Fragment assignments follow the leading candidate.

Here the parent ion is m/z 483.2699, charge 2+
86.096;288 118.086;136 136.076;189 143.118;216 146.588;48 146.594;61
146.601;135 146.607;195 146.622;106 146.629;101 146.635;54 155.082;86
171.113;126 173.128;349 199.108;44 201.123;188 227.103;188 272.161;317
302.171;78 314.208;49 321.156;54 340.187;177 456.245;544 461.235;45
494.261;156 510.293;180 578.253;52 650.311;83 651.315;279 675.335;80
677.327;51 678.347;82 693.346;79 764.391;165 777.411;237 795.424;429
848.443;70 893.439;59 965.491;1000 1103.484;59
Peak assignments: 456.25 -> y5, 795.42 -> y8, 86.10 -> imm(L/I), 777.41 -> y8-H2O, 143.12 -> a2, 510.29 -> b5, 340.19 -> internal-PEL, 494.26 -> internal-PELPG, 118.09 -> y1, 171.11 -> b2, 302.17 -> y3, 848.44 -> b9
Peptide call: AVPELPGPSV 0.90
Mods: none | Molecular formula: C44H72N10O14 | Calculated mass: 964.5229 Da | Intensity explained: 39% | Backbone bonds with an ion: 4 of 9 | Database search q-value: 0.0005 | Species: Homo sapiens | Measured neutral mass: 964.525 Da | Stretches of unproven order: A1-V2, P3-L5, P6-G7, P8-S9

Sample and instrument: organism=Homo sapiens. The samples were not digested with a protease. Measurements were performed with Orbitrap Fusion as the instrument.